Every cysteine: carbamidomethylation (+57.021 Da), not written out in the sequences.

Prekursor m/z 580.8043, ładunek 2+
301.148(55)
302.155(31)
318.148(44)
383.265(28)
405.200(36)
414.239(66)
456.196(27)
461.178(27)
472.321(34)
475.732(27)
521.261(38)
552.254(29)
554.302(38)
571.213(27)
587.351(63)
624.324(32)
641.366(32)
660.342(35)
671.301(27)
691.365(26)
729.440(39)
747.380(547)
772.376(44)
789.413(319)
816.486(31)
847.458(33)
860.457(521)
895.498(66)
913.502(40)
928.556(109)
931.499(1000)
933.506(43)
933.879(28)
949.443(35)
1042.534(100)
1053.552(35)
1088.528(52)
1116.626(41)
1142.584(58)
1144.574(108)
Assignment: TQAICDLALR [99%]
Modifications: only the fixed ones
Molecular formula: C48H85N15O16S
Error: -6.8 ppm
Share of listed intensity explained: 61%
Cleavages seen: 5 of 9
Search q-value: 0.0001
Protein: Proteasome subunit alpha type (PDIGIT_LOCUS4193, A0A9W4U7Z7)
Organism: Periconia digitata
Precursor neutral mass: 1159.594 Da
Residues the ladder does not order: T1-Q2, L7-R10
Peak assignments:
b3	301.148
b4	414.239
y4	472.321
y5	587.351
y6	747.380
y7	860.457
y8-H2O	913.502
y8	931.499
y9-NH3	1042.534

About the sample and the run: Origin (species): Periconia digitata. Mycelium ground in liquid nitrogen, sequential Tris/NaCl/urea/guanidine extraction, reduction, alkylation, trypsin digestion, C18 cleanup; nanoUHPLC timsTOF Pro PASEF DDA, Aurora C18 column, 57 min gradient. The sample: strain: Y3 (CNCM I-4278); material: mycelium. The protease used was trypsin. Measured on timsTOF Pro.